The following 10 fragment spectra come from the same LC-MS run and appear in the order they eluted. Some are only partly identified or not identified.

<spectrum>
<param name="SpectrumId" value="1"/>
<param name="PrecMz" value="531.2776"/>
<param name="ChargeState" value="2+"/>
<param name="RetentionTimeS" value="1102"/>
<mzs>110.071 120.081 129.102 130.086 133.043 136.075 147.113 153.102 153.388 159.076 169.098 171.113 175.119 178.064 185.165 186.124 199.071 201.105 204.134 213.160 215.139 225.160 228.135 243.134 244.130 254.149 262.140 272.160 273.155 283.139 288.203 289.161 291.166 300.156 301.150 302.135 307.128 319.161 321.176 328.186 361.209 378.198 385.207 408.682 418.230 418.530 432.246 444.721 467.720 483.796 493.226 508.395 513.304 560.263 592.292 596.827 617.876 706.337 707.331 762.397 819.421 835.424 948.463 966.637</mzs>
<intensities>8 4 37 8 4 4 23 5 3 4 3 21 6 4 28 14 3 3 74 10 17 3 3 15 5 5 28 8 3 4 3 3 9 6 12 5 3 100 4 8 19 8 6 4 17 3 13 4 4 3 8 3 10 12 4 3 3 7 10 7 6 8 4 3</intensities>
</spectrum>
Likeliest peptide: none found
Precursor neutral mass: 1060.541 Da

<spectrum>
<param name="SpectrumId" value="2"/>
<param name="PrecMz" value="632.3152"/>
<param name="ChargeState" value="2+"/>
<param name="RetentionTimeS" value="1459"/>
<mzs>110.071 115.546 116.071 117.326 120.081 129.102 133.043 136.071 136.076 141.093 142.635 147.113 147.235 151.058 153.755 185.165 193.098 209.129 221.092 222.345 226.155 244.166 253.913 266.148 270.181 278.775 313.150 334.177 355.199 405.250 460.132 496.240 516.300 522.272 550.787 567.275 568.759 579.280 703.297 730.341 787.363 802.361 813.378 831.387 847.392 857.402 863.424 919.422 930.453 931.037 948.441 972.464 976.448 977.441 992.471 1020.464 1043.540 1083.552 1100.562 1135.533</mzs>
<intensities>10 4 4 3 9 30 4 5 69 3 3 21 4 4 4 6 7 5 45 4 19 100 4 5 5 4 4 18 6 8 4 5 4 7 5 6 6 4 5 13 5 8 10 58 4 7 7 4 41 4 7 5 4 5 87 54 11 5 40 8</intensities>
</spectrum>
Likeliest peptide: YGLVTYATEPK + a sodium ion in place of a proton (+21.982 Da) (site open) - 0.90
Precursor neutral mass: 1262.616 Da
Assignments: [(147.113, "y1"), (244.166, "y2"), (496.240, "y4"), (567.275, "y5"), (730.341, "y6"), (831.387, "y7"), (930.453, "y8"), (1043.540, "y9"), (522.272, "y9^2"), (1100.562, "y10"), (550.787, "y10^2"), (221.092, "b2"), (334.177, "b3"), (1020.464, "b9"), (129.102, "y1-H2O"), (226.155, "y2-H2O"), (813.378, "y7-H2O"), (193.098, "a2"), (992.471, "a9"), (270.181, "internal GLV"), (136.076, "immonium Y")]

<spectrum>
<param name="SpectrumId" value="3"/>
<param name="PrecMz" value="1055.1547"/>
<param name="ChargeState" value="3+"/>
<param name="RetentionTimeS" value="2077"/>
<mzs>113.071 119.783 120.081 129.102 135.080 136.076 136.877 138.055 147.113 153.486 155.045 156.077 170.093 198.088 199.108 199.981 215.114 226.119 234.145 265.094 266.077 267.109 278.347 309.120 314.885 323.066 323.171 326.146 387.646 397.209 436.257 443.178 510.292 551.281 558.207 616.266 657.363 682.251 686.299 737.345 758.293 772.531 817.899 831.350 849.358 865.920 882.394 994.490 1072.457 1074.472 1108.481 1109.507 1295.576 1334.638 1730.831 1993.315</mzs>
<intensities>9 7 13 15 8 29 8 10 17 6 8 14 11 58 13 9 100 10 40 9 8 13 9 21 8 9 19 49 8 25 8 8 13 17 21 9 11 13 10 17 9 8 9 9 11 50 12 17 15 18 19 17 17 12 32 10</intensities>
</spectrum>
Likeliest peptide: [Delta:H(2)C(2)]-NGQPESEDKYGTTPPQLDADSSYFLYSK - 0.40
Precursor neutral mass: 3162.442 Da
Assignments: [(147.113, "y1"), (234.145, "y2"), (397.209, "y3"), (199.108, "y3^2"), (510.292, "y4"), (657.363, "y5"), (994.490, "y8"), (1109.507, "y9"), (1295.576, "y11"), (1730.831, "y15"), (865.920, "y15^2"), (198.088, "b2"), (326.146, "b3"), (616.266, "b11^2"), (129.102, "y1-H2O"), (309.120, "b3-NH3"), (113.071, "a1"), (170.093, "a2"), (226.119, "internal QP"), (323.171, "internal PPQ"), (436.257, "internal PPQL"), (443.178, "internal PESE"), (551.281, "internal PPQLD"), (558.207, "internal PESED"), (686.299, "internal PESEDK"), (120.081, "immonium F"), (136.076, "immonium Y")]

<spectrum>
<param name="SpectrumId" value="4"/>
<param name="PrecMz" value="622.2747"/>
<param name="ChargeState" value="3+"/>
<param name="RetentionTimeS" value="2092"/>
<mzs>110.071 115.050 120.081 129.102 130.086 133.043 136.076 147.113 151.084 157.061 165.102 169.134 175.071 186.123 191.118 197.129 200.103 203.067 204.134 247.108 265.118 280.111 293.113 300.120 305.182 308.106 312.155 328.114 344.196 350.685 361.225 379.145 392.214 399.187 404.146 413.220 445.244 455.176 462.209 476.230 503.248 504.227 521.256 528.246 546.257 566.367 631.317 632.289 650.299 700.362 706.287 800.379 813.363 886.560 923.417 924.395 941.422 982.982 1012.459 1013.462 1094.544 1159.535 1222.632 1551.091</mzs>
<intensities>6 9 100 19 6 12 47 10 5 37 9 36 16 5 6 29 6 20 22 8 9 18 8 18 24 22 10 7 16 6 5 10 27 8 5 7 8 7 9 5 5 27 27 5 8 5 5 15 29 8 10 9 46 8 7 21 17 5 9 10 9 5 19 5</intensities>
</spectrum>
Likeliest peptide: SDPVFC[Carbamidomethyl]FAQYEESTGK - 0.99
Calculated mass: 1863.7985 Da
Precursor neutral mass: 1863.802 Da
Residues the ladder does not order: S1-D2
Assignments: [(147.113, "y1"), (204.134, "y2"), (305.182, "y3"), (392.214, "y4"), (521.256, "y5"), (650.299, "y6"), (813.363, "y7"), (941.422, "y8"), (1012.459, "y9"), (1159.535, "y10"), (203.067, "b2"), (300.120, "b3"), (399.187, "b4"), (546.257, "b5"), (706.287, "b6"), (924.395, "b8"), (129.102, "y1-H2O"), (130.086, "y1-NH3"), (186.123, "y2-H2O"), (503.248, "y5-H2O"), (504.227, "y5-NH3"), (632.289, "y6-H2O"), (923.417, "y8-H2O"), (462.209, "y8-H2O^2"), (528.246, "b5-H2O"), (175.071, "a2"), (169.134, "internal PV-CO"), (197.129, "internal PV"), (200.103, "internal AQ"), (265.118, "internal YE-CO"), (280.111, "internal FC[Carbamidomethyl]-CO"), (293.113, "internal YE"), (308.106, "internal FC[Carbamidomethyl]"), (312.155, "internal DPV"), (344.196, "internal PVF"), (379.145, "internal C[Carbamidomethyl]FA"), (455.176, "internal FC[Carbamidomethyl]F"), (120.081, "immonium F"), (133.043, "immonium C(cam)"), (136.076, "immonium Y"), (1013.462, "y9 isotope")]

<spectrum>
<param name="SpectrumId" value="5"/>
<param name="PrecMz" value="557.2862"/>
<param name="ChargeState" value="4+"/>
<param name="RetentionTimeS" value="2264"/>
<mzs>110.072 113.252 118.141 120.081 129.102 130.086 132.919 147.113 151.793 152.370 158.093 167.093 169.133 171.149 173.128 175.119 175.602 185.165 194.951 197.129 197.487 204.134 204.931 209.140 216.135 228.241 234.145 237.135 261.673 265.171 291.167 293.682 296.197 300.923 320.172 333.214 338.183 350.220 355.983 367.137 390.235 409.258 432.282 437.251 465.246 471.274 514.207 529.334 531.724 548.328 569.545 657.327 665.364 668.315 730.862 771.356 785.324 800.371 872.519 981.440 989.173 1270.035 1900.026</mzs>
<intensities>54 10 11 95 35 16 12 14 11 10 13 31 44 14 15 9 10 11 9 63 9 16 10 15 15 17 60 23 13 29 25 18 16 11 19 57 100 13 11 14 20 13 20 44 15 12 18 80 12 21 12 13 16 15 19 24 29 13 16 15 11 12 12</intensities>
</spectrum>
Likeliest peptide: SLHVLDTFDGH[Carbamidomethyl]FDGVPVVSK - 0.35; else SLHVLDTFDGHFD[Carbamidomethyl]GVPVVSK - 0.20; else SLHVLDTFD[Carbamidomethyl]GHFDGVPVVSK - 0.20
Localization is not certain.
Precursor neutral mass: 2225.116 Da
Assignments (first sequence): [(147.113, "y1"), (234.145, "y2"), (333.214, "y3"), (432.282, "y4"), (529.334, "y5"), (265.171, "y5^2"), (657.327, "y12^2"), (730.862, "y13^2"), (338.183, "b3"), (437.251, "b4"), (665.364, "b6"), (771.356, "b13^2"), (129.102, "y1-H2O"), (130.086, "y1-NH3"), (216.135, "y2-H2O"), (320.172, "b3-H2O"), (173.128, "a2"), (409.258, "a4"), (169.133, "internal VP-CO"), (197.129, "internal VP"), (209.140, "internal HV-CO"), (237.135, "internal HV"), (296.197, "internal VPV"), (350.220, "internal LHV"), (367.137, "internal DGH[Carbamidomethyl]"), (465.246, "internal HVLD"), (514.207, "internal FDGH[Carbamidomethyl]"), (110.072, "immonium H"), (120.081, "immonium F")]

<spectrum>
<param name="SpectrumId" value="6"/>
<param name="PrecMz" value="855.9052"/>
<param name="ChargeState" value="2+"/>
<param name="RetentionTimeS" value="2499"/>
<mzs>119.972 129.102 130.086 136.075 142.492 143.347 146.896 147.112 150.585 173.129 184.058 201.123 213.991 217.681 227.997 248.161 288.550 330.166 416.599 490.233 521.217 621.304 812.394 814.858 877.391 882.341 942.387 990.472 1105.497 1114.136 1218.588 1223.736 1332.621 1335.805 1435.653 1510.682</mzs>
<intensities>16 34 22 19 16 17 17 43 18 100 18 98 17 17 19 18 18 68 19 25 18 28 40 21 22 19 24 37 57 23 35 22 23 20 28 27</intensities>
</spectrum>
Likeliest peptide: unidentified
Precursor neutral mass: 1709.796 Da

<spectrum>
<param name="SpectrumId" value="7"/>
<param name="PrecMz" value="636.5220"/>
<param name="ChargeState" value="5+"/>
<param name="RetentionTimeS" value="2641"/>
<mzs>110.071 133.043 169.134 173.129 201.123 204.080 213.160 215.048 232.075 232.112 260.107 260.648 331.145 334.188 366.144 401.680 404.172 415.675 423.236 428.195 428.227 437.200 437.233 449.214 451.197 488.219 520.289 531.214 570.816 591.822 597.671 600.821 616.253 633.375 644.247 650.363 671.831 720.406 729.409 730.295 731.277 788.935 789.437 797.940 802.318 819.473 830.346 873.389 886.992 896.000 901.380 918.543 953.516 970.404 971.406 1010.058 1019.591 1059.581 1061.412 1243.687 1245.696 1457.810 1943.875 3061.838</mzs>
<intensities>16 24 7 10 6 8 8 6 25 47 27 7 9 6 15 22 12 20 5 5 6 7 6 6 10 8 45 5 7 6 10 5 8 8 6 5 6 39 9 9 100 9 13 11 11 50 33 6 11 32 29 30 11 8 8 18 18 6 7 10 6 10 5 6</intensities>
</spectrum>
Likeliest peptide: SC[Carbamidomethyl]RPN[Deamidated]DVAC[Carbamidomethyl]VLDPVHTISHTVVSLPTFR - 0.95
Calculated mass: 3177.5699 Da
Precursor neutral mass: 3177.574 Da
Residues the ladder does not order: S1-R3, P4-N5, P13-V14, T16-I17, S18-H19, T26-R28
Assignments: [(423.236, "y3"), (520.289, "y4"), (260.648, "y4^2"), (633.375, "y5"), (720.406, "y6"), (819.473, "y7"), (918.543, "y8"), (1019.591, "y9"), (1243.687, "y11"), (1457.810, "y13"), (729.409, "y13^2"), (797.940, "y14^2"), (896.000, "y16^2"), (597.671, "y16^3"), (953.516, "y17^2"), (1010.058, "y18^2"), (1059.581, "y19^2"), (404.172, "b3"), (616.253, "b5"), (731.277, "b6"), (366.144, "b6^2"), (830.346, "b7"), (415.675, "b7^2"), (901.380, "b8"), (451.197, "b8^2"), (1061.412, "b9"), (531.214, "b9^2"), (788.935, "y14-H2O^2"), (886.992, "y16-H2O^2"), (873.389, "a8"), (173.129, "internal IS-CO"), (201.123, "internal IS"), (204.080, "internal AC[Carbamidomethyl]-CO"), (213.160, "internal VL"), (232.075, "internal AC[Carbamidomethyl]"), (232.112, "internal C[Carbamidomethyl]V-CO"), (260.107, "internal C[Carbamidomethyl]V"), (331.145, "internal VAC[Carbamidomethyl]"), (334.188, "internal PVH"), (449.214, "internal DPVH"), (488.219, "internal C[Carbamidomethyl]VLD"), (110.071, "immonium H"), (133.043, "immonium C(cam)"), (789.437, "y14-H2O^2 isotope")]

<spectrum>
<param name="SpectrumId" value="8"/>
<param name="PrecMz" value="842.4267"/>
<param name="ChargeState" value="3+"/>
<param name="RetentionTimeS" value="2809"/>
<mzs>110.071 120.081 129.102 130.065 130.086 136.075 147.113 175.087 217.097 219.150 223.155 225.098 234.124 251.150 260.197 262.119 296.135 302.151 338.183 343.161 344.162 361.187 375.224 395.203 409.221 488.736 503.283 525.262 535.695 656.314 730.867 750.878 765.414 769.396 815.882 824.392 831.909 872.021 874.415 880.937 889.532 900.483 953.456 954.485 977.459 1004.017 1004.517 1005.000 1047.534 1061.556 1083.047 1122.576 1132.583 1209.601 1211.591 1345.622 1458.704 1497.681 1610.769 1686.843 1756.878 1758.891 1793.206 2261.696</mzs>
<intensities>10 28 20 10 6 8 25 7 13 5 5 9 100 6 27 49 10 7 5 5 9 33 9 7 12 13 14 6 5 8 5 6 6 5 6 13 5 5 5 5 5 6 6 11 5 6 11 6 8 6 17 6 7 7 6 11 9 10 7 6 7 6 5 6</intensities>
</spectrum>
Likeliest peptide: none found
Precursor neutral mass: 2524.258 Da

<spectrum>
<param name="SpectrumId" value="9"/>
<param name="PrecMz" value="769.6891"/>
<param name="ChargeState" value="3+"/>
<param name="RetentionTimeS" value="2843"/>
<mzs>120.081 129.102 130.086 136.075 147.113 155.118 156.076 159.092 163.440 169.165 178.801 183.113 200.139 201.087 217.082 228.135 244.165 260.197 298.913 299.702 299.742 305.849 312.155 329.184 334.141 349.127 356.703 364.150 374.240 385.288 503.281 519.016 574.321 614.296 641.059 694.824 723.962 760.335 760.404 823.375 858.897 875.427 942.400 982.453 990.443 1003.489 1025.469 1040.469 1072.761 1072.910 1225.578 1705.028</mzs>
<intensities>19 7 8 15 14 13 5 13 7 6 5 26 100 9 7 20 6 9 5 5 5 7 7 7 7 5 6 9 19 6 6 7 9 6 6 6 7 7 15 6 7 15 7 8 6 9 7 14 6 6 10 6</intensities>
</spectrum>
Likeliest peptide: NLTDFAEQYSIQDWAENLK + a sodium ion in place of a proton (+21.982 Da) (site open) - 0.90
Precursor neutral mass: 2306.045 Da
Assignments: [(147.113, "y1"), (260.197, "y2"), (374.240, "y3"), (503.281, "y4"), (574.321, "y5"), (760.404, "y6"), (1025.469, "y8"), (1225.578, "y10"), (694.824, "y11^2"), (823.375, "y13^2"), (858.897, "y14^2"), (1040.469, "y17^2"), (228.135, "b2"), (329.184, "b3"), (129.102, "y1-H2O"), (130.086, "y1-NH3"), (312.155, "b3-NH3"), (200.139, "a2"), (201.087, "internal AE"), (217.082, "internal TD"), (334.141, "internal DFA"), (364.150, "internal TDF"), (120.081, "immonium F"), (136.075, "immonium Y"), (159.092, "immonium W")]

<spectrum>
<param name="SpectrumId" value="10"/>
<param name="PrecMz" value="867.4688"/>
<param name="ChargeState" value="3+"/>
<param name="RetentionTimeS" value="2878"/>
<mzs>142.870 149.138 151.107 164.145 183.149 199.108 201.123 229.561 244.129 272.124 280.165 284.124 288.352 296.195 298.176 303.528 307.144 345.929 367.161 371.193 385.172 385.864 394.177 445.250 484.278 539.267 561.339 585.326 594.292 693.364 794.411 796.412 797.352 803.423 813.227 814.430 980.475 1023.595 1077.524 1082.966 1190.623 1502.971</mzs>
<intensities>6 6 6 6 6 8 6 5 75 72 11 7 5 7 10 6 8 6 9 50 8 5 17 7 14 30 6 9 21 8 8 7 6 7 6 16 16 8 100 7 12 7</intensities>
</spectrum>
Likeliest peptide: [Carbamidomethyl]-DVVLTQTPLSLSVIPGETVSISC[Carbamidomethyl]K - 0.70
Precursor neutral mass: 2599.385 Da
Assignments: [(307.144, "y2"), (394.177, "y3"), (594.292, "y5"), (693.364, "y6"), (794.411, "y7"), (980.475, "y9"), (1077.524, "y10"), (539.267, "y10^2"), (272.124, "b2"), (371.193, "b3"), (484.278, "b4"), (585.326, "b5"), (814.430, "b7"), (244.129, "a2"), (199.108, "internal TP"), (201.123, "internal LS"), (280.165, "internal PLS-H2O"), (284.124, "internal PGE"), (298.176, "internal PLS"), (385.172, "internal PGET")]

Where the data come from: Proteins were subjected to digestion with trypsin. Mass spectrometer: Q Exactive.